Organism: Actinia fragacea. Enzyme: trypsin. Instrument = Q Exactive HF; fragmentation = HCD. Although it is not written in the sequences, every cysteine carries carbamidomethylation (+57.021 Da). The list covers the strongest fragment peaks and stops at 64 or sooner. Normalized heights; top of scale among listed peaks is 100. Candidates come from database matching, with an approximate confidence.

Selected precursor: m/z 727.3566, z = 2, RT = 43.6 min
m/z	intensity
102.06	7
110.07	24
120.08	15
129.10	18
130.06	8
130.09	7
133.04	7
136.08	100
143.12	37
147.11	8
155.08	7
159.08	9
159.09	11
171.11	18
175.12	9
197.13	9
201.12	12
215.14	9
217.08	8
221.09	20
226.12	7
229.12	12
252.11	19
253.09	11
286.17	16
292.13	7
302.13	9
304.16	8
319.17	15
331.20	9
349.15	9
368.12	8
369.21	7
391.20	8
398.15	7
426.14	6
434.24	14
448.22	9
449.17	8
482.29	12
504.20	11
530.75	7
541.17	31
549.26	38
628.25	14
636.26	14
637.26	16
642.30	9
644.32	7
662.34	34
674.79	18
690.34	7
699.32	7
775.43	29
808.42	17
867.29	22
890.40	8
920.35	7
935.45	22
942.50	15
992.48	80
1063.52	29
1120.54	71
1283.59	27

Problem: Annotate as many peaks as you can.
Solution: 175.12 y1 | 319.17 y3 | 448.22 y4 | 549.26 y5 | 662.34 y6 | 775.43 y7 | 935.45 y8 | 992.48 y9 | 1063.52 y10 | 1120.54 y11 | 1283.59 y12 | 642.30 y12^2+ | 171.11 b2 | 391.20 b4 | 690.34 y13-17^2+ | 143.12 a2 | 197.13 int. IT-18 | 215.14 int. IT | 221.09 int. YG | 292.13 int. YGA | 349.15 int. YGAG | 102.06 imm E | 133.04 imm C(cam) | 136.08 imm Y

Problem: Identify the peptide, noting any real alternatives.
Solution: GIYGAGCLITEGSR - confident

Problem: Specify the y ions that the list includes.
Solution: y1, y3, y4, y5, y6, y7, y8, y9, y10, y11 and y12.